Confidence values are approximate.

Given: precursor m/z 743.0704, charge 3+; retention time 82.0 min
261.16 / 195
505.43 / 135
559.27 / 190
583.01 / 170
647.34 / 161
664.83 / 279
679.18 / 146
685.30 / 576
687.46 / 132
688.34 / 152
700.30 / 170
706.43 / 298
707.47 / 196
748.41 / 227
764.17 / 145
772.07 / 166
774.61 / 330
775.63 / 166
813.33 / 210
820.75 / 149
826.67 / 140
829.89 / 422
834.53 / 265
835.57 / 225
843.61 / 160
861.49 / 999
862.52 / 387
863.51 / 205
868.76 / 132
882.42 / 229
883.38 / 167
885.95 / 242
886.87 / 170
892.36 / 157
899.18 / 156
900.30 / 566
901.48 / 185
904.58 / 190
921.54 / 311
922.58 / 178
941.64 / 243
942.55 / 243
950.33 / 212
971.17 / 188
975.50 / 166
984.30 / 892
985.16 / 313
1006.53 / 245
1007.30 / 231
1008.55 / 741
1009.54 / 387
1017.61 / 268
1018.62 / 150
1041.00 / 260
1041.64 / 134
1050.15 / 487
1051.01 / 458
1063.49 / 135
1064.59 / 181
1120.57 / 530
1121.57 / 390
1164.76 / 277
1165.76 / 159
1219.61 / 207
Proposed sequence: KSIQLDQSYGVSSKFKGILE
Estimated confidence: confident
Mods: none | Molecular formula: C100H163N25O32 | Monoisotopic mass: 2226.1896 Da | Explained intensity: 52% | Cleavages seen: 17 of 19 | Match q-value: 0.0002 | Species: Schizosaccharomyces pombe
Peaks accounted for: 261.16 = y2; 559.27 = y5; 583.01 = y11²⁺; 664.83 = y12²⁺; 685.30 = b6; 706.43 = y6; 772.07 = y14²⁺; 813.33 = b7; 829.89 = y15²⁺; 834.53 = y7; 882.42 = b8-H2O; 883.38 = b8-H2O M+1; 885.95 = y16²⁺; 899.18 = b16²⁺; 921.54 = y8; 922.58 = y8 M+1; 950.33 = y17²⁺; 984.30 = b18²⁺; 1006.53 = y18²⁺; 1008.55 = y9; 1009.54 = y9 M+1; 1041.00 = y19-H2O²⁺ or b19²⁺; 1050.15 = y19²⁺; 1063.49 = b9; 1120.57 = b10; 1121.57 = b10 M+1; 1164.76 = y11; 1165.76 = y11 M+1; 1219.61 = b11

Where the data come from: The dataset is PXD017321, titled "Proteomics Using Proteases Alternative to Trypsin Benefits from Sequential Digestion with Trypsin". Derived from Schizosaccharomyces pombe OY26. Recorded for this sample: strain: oy26; material: whole cell lysate; extract: in-gel digest with GluC. Proteolysis was carried out with Glu-C. Acquisition: CID on LTQ Orbitrap Elite. Expect fragment mass errors of up to 0.5 m/z.